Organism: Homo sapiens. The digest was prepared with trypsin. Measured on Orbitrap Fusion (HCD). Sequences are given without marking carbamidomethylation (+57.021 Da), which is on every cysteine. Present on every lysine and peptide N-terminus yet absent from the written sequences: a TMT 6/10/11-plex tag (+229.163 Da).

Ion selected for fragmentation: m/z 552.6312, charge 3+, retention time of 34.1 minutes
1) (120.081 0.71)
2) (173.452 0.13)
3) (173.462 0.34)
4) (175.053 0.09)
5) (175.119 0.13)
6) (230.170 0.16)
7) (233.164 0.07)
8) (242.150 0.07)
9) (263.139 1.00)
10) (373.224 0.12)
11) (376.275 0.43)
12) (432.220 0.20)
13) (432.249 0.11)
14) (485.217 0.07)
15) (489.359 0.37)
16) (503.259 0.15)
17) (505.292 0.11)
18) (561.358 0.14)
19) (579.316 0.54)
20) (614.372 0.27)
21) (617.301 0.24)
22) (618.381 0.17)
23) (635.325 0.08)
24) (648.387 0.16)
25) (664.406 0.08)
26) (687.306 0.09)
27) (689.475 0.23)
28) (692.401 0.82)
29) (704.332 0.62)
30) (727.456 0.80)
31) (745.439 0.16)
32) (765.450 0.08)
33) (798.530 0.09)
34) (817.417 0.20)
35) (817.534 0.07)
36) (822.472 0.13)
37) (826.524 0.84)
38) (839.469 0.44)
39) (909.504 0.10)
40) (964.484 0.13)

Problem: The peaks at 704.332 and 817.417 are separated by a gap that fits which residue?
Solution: Subtraction gives 113.085, which matches the residue mass of leucine or isoleucine (L/I) (113.084).

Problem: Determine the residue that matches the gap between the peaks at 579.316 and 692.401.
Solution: The spacing comes out at 113.085. That corresponds to leucine or isoleucine (L/I), residue mass 113.084.

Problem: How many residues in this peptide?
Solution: 13 residues in total.

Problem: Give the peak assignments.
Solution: 120.081 [imm(F)], 175.119 [y1], 230.170 [cleaved tag], 432.220 [y4], 432.249 [b2], 503.259 [y5], 579.316 [b3], 617.301 [y6], 664.406 [a4], 687.306 [y7-NH3], 692.401 [b4], 704.332 [y7], 817.417 [y8], 839.469 [b5], 964.484 [y9]

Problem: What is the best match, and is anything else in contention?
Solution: AMFIFLSNAGAER (confidence 0.99)

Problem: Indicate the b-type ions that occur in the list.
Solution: b2, b3, b4 and b5.

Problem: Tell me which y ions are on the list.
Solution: y1, y4, y5, y6, y7, y8 and y9.

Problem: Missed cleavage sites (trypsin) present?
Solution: The peptide contains none.

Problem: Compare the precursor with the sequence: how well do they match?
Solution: The expected m/z is 552.6307, making the error +0.8 ppm.